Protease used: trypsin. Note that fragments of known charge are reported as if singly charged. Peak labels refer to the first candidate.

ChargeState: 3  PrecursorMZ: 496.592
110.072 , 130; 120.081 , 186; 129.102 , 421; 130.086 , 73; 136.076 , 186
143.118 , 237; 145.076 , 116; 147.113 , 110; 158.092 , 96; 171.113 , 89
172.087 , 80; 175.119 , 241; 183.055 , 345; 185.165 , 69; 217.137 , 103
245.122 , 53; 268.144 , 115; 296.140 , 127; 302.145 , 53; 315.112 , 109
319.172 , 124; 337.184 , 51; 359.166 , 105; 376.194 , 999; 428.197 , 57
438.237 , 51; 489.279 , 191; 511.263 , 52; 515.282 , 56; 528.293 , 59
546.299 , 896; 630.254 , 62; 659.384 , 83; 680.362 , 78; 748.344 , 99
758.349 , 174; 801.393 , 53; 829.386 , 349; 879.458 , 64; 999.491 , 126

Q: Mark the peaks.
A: y1 (175.119); y3 (319.172); y4 (376.194); y5 (489.279); y6 (546.299); y7 (659.384); b7 (758.349); b8 (829.386); b10 (999.491); y1-NH3 (158.092); y2-NH3 (245.122); y3-NH3 (302.145); y4-NH3 (359.166); y6-H2O (528.293); a8 (801.393); internal LG-CO (143.118); internal LG (171.113); internal PGC(+57.02) (315.112); internal PGC(+57.02)L (428.197); internal PGC(+57.02)LSD (630.254)

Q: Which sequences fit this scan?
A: KPGC(+57.02)LSDALGLGGSR (confidence 0.99)

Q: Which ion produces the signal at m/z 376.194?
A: At m/z 376.194 the ion is y4, which denotes the last 4 residues (GGSR), charge 1+.